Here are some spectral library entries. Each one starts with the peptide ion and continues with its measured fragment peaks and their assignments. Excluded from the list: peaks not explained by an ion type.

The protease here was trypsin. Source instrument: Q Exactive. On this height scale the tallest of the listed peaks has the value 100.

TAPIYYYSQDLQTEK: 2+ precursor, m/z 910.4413
129.102 = 10 y1-H2O
136.076 = 19 imm Y
145.097 = 10 a2
147.113 = 9 y1
173.092 = 6 b2
183.149 = 90 int. PI-CO
211.144 = 61 int. PI
258.145 = 6 y2-H2O
270.145 = 21 b3
276.155 = 4 y2
299.139 = 13 int. YY-CO
327.134 = 13 int. YY
331.125 = 5 int. SQD
374.207 = 35 int. PIY
377.203 = 18 y3
383.228 = 5 b4
487.252 = 4 y4-H2O
488.234 = 7 y4-NH3
505.261 = 16 y4
528.282 = 5 b5-H2O
537.271 = 11 int. PIYY
618.346 = 29 y5
733.375 = 21 y6
861.430 = 9 y7
948.464 = 65 y8
1111.525 = 62 y9
1274.593 = 76 y10
1437.652 = 100 y11
1550.728 = 5 y12
Confidence in the match: firm